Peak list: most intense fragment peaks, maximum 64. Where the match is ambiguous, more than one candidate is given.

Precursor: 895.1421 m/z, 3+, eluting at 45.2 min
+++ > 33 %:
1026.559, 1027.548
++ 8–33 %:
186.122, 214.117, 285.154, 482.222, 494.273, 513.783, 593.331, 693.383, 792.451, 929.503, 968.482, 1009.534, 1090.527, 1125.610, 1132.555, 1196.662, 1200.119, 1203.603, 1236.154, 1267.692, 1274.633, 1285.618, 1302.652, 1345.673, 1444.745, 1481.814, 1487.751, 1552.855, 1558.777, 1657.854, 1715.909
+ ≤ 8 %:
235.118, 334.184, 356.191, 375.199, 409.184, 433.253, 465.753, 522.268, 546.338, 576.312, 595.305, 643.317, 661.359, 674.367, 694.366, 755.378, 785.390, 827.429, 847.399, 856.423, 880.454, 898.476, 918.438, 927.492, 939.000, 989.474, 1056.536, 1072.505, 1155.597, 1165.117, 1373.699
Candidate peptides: {"NVAAFSLGAHYATLAAVPHVVINGYK": 0.90}
PTMs: none
Molecular formula: C125H191N33O33
Monoisotopic mass: 2682.4282 Da
Precursor error: -8.8 ppm
Backbone bonds with an ion: 13 of 25
Observed mass: 2682.404 Da
Residues whose order the peaks leave open: N1-V2, F5-H10, T13-L14, V21-K26
Matched peaks: 186.122 -> a2 | 214.117 -> b2 | 235.118 -> internal PH | 285.154 -> b3 | 334.184 -> internal VPH | 356.191 -> b4 | 433.253 -> internal VPHV | 513.783 -> y9++ | 643.317 -> b13-H2O++ | 693.383 -> y6 | 792.451 -> y7 | 929.503 -> y8 | 968.482 -> b10 | 1009.534 -> y9-NH3 | 1026.559 -> y9 | 1125.610 -> y10 | 1155.597 -> y22-H2O++ | 1196.662 -> y11 | 1200.119 -> y23++ | 1267.692 -> y12 | 1285.618 -> b13-H2O | 1481.814 -> y14 | 1487.751 -> b15 | 1552.855 -> y15 | 1558.777 -> b16 | 1657.854 -> b17 | 1715.909 -> y16

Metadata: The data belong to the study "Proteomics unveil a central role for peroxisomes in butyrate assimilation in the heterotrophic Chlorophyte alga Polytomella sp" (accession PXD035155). The sample originates from Polytomella sp. SAG 198.80. Proteins were proteolysed with trypsin. What were the spectra measured on? Q Exactive HF.